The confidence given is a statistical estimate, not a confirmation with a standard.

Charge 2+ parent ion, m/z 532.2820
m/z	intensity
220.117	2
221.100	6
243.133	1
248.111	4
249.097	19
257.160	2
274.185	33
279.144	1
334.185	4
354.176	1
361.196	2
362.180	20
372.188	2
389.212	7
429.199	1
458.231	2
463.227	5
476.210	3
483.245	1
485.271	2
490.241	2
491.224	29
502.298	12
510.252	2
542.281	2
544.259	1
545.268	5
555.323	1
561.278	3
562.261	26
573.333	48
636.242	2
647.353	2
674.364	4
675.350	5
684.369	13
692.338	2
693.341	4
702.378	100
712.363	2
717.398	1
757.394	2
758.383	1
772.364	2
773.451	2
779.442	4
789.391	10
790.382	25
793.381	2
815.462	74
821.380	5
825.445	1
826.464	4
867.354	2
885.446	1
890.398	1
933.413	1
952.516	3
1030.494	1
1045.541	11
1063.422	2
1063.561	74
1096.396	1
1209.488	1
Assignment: [Gln->pyro-Glu]-QHIEAIDVR
Chance of being right: 99%
Mods: cyclisation to pyroglutamate on the N-terminus; Matched intensity: 72%; Bonds covered: 7 of 8; Species: Homo sapiens; Observed mass: 1062.549 Da
Annotated peaks:
221.100	a2
243.133	int. IE
249.097	b2
257.160	y2-NH3
274.185	y2
334.185	a3
362.180	b3
372.188	y3-NH3
389.212	y3
429.199	int. EAID
463.227	a4
485.271	y4-NH3
491.224	b4
502.298	y4
544.259	b5-H2O
555.323	y5-H2O
562.261	b5
573.333	y5
647.353	a6
675.350	b6
684.369	y6-H2O
702.378	y6
772.364	b7-H2O
790.382	b7
815.462	y7
952.516	y8

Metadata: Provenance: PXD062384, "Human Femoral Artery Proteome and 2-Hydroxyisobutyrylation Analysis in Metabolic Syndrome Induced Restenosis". Sample from Homo sapiens. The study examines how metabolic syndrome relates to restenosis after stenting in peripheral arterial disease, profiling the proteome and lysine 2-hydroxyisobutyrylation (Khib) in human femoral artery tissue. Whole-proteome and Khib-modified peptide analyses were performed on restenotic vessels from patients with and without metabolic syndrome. Protein cleavage by trypsin. For these measurements the instrument was timsTOF Pro. Multiply charged fragments may be listed at their singly charged m/z, since the data were charge-deconvoluted.